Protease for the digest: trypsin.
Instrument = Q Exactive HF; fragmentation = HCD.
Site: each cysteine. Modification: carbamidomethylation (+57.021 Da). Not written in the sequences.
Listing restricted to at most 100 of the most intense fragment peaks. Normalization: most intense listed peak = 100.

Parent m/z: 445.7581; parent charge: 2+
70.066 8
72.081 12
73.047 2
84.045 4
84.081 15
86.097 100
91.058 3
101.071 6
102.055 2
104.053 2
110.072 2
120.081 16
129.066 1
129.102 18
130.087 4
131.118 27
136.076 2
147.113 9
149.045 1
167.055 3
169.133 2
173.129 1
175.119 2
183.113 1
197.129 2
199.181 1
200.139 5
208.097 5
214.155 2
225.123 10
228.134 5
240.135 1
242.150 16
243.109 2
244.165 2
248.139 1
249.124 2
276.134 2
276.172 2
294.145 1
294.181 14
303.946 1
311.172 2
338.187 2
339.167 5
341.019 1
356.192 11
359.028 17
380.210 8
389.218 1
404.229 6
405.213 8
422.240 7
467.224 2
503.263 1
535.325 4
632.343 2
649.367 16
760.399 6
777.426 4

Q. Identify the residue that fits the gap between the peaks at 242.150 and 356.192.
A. The peaks are 114.042 apart, matching asparagine (N) with residue mass 114.043.

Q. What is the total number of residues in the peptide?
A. 7 residues in total.

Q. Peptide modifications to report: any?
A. None.

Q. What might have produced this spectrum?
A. LQNIQFK
How sure: 99%

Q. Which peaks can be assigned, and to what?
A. 84.05 (Imm-Q-NH3), 84.08 (Imm-K-NH3), 86.10 (Imm-L/I), 101.07 (Imm-Q), 120.08 (Imm-F), 129.10 (y1-H2O), 130.09 (y1-NH3), 147.11 (y1), 200.14 (NI-CO internal), 214.16 (a2), 225.12 (b2-NH3), 228.13 (NI internal), 242.15 (b2), 243.11 (QN internal), 248.14 (QF-CO internal), 276.13 (QF internal), 276.17 (y2-H2O), 294.18 (y2), 339.17 (b3-NH3), 356.19 (b3), 389.22 (y6++), 404.23 (y3-H2O), 405.21 (y3-NH3), 422.24 (y3), 503.26 (NIQF internal), 535.33 (y4), 632.34 (y5-NH3), 649.37 (y5), 760.40 (y6-NH3), 777.43 (y6)

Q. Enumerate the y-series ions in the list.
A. y1, y2, y3, y4, y5 and y6.

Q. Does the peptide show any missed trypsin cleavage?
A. None were missed.

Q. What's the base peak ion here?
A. Assignment for m/z 86.097: Imm-L/I, i.e. the immonium ion of leucine or isoleucine.